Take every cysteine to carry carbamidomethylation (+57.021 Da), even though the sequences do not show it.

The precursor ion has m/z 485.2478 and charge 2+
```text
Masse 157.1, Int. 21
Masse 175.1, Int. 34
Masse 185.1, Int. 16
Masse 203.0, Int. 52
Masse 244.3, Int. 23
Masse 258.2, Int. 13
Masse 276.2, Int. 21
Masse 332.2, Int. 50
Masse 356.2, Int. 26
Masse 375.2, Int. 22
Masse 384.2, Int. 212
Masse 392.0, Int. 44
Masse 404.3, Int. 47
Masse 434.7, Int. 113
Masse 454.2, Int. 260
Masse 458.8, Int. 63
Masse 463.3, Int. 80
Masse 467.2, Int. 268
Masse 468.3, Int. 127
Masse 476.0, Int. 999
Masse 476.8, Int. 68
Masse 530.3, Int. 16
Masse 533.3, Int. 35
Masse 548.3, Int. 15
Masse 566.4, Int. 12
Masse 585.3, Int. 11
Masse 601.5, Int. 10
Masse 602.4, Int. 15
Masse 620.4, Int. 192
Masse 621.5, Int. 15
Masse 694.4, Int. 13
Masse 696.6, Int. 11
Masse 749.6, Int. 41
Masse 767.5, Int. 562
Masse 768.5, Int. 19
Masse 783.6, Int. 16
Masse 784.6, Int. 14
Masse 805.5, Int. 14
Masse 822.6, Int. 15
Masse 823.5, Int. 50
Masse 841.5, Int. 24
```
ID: TTFSEKEK
Certainty: 0.99
Not ruled out: none
PTMs: none; Molecular formula: C42H68N10O16; Calculated mass: 968.4815 Da; Error: -0.4 ppm; Bond coverage: 7 of 7; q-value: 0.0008; Observed mass: 968.481 Da; Residues the ladder does not order: none
Annotated peaks:
mz,ion
175.1,a2
203.0,b2
276.2,y2
332.2,b3-H2O
384.2,y6²⁺
404.3,y3
434.7,y7²⁺
476.0,prec-H2O²⁺
533.3,y4
566.4,b5
620.4,y5
621.5,y5 M+1
749.6,y6-H2O
767.5,y6
768.5,y6 M+1
823.5,b7

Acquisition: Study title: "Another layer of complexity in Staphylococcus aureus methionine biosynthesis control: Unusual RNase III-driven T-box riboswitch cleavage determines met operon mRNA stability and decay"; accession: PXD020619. Species: Staphylococcus aureus subsp. aureus str. Newman. Experimental condition: strain: Newman; material: cells; medium: chemically defined medium without methionine; treatment: methionine addition after methionine deprivation; dose: 10 mM methionine. The protease used was trypsin. Fragment m/z values are accurate only to about 0.5.